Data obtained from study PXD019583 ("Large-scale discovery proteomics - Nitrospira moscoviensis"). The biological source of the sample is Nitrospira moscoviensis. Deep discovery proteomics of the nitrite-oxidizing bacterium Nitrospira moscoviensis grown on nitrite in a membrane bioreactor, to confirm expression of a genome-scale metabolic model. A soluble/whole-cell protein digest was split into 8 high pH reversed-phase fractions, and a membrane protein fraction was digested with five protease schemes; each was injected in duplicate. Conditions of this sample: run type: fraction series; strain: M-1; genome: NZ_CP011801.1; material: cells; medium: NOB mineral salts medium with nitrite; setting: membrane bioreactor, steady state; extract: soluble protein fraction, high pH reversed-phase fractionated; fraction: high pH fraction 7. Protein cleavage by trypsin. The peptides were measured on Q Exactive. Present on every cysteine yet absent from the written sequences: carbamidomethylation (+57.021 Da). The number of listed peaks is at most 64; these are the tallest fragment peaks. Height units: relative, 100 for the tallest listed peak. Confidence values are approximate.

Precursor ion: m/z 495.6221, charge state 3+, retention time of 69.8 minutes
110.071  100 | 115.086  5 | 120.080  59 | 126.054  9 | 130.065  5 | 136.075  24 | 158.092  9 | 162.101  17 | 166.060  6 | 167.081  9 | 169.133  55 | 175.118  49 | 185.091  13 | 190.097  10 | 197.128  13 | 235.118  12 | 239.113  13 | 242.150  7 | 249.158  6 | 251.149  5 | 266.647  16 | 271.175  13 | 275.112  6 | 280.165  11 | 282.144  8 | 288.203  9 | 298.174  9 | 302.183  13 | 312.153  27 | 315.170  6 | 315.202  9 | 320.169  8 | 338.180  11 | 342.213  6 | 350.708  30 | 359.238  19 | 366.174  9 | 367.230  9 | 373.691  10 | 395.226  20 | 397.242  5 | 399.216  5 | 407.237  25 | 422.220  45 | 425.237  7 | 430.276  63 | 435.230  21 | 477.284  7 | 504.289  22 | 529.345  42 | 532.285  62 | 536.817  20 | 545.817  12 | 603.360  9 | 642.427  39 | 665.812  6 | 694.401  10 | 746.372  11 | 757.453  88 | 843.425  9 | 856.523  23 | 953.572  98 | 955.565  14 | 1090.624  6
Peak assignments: imm(H) at 110.071 | y1-NH3 at 158.092 | internal PS-H2O at 167.081 | internal PV-CO at 169.133 | y1 at 175.118 | internal PS at 185.091 | internal PV at 197.128 | internal HP at 235.118 | internal VAA at 242.150 | internal IH at 251.149 | b5++ at 266.647 | y2-NH3 at 271.175 | internal PSI-H2O at 280.165 | b3 at 282.144 | y2 at 288.203 | internal PSI at 298.174 | internal PVD at 312.153 | b6++ at 315.170 | internal SIH-H2O at 320.169 | internal SIH at 338.180 | y3-NH3 at 342.213 | y3 at 359.238 | a4 at 367.230 | b4 at 395.226 | b8++ at 422.220 | internal PVDL at 425.237 | y4 at 430.276 | internal PSIH at 435.230 | y9++ at 477.284 | a5 at 504.289 | y5 at 529.345 | b5 at 532.285 | y10-H2O++ at 536.817 | y10++ at 545.817 | y6 at 642.427 | y13++ at 694.401 | y7 at 757.453 | b8 at 843.425 | y8 at 856.523 | y9 at 953.572 | y10 at 1090.624
Rank 1: PPSIHPVDLVAALR
Confidence: 95%
Runners-up: -
Modified residues: none; Chemical formula: C68H113N19O18; Monoisotopic mass: 1483.8511 Da; Bond coverage: 12 of 13; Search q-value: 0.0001; Measured neutral mass: 1483.844 Da; Order not shown by the fragments: P2-S3